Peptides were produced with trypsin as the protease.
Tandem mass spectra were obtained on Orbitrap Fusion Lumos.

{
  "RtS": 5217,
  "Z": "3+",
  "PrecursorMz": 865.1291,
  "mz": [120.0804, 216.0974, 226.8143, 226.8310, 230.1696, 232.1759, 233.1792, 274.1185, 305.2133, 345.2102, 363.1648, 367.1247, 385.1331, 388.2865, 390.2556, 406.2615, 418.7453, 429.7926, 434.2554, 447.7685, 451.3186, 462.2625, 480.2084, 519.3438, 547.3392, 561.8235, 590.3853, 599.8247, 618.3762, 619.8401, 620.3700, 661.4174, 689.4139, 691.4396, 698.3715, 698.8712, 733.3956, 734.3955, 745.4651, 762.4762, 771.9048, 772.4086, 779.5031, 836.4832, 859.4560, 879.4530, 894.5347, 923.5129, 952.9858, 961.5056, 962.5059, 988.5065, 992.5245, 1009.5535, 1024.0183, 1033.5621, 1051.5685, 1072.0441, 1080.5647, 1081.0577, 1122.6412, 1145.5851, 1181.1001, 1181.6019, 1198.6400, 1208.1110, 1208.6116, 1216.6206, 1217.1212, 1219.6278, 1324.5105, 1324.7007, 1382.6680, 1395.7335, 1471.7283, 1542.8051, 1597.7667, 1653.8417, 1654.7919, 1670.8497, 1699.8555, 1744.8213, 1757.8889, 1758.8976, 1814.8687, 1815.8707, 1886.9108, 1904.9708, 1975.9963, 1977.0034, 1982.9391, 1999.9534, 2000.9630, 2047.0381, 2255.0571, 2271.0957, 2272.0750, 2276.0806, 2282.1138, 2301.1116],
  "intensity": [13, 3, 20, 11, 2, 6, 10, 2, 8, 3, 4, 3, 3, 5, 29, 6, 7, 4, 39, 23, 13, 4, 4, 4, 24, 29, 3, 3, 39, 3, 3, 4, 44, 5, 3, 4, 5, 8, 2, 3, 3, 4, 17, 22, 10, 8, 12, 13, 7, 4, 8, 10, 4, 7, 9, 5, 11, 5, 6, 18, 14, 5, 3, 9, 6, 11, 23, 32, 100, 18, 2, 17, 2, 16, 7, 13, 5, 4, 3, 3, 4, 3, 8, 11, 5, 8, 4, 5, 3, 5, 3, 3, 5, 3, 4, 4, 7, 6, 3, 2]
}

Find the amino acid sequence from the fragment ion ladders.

For precursor m/z 865.1291 and charge 3+: neutral mass 2592.365 Da.

The y series goes from the C-terminus, and its starting value is water plus a proton (19.018):
y1 451.3186: +432.3008 = K(+304.21)
y(n) 779.5031: +328.1845 = a gap (residues unknown)
y(n) 894.5347: +115.0316 = D
y(n) 1009.5535: +115.0188 = D
y(n) 1122.6412: +113.0877 = L/I
y(n) 1324.7007: +202.0595 = possibly A + M, or D + S (order not shown)
y(n) 1395.7335: +71.0328 = A
y(n) 1542.8051: +147.0716 = F
y(n) 1670.8497: +128.0446 = Q
y(n) 1757.8889: +87.0392 = S
y(n) 1904.9708: +147.0819 = F
y(n) 1975.9963: +71.0255 = A
y(n) 2047.0381: +71.0418 = A
Whole peptide (MH+) minus the last y ion: 546.33 = possibly E + L/I, after taking off the terminal +304.21 (order not shown)

b series (read from the N-terminus; start 1.007, a proton):
b1 434.2554: +433.2481 = E with the terminal +304.21
b2 547.3392: +113.0838 = L/I
b3 618.3762: +71.0370 = A
b4 689.4139: +71.0377 = A
b5 836.4832: +147.0693 = F
b6 923.5129: +87.0297 = S
b7 1051.5685: +128.0556 = Q
b8 1198.6400: +147.0715 = F
b(n) 1471.7283: +273.0883 = a gap (residues unknown)
b(n) 1699.8555: +228.1272 = possibly D + L/I, or E + V (order not shown)
b(n) 1814.8687: +115.0132 = D

Sequence with mass gaps: (tmtpro)-ELAAFSQFA(202.0595 Da)LDD(328.1845 Da)K(tmtpro). Leu and Ile weigh the same, so both are written L.

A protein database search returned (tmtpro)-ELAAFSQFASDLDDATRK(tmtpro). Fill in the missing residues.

SD accounts for the 202.0595 gap (calc. 202.059).
ATR accounts for the 328.1845 gap (calc. 328.186).
Its calculated mass is 2592.368 Da, and the precursor gives 2592.365.

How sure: almost certain
Fragment assignments:
- imm(F), 120.08
- internal SQ, 216.10
- tag ion, 305.21
- internal FSQ, 363.16
- y4^2, 390.26
- a1, 406.26
- b1, 434.26
- y5^2, 447.77
- y1, 451.32
- a2, 519.34
- b2, 547.34
- y7^2, 561.82
- a3, 590.39
- b3, 618.38
- a4, 661.42
- b4, 689.41
- y3-NH3, 691.44
- y10^2, 698.37
- y10^2 13C, 698.87
- y4-NH3, 762.48
- y11^2, 771.90
- y11^2 13C, 772.41
- y4, 779.50
- b5, 836.48
- precursor-NH3^3, 859.46
- y13^2, 879.45
- y5, 894.53
- b6, 923.51
- y14^2, 952.99
- y15^2, 988.51
- y6-NH3, 992.52
- y6, 1009.55
- y16^2, 1024.02
- b7-H2O, 1033.56
- b7, 1051.57
- y17^2, 1080.56
- y7, 1122.64
- b8-NH3, 1181.60
- b8, 1198.64
- y9, 1324.70
- y10, 1395.73
- b11, 1471.73
- y11, 1542.81
- y12-NH3, 1653.84
- y12, 1670.85
- b13, 1699.86
- y13, 1757.89
- y13 13C, 1758.90
- b14, 1814.87
- b14 13C, 1815.87
- y14, 1904.97
- y15, 1976.00
- y15 13C, 1977.00
- y16, 2047.04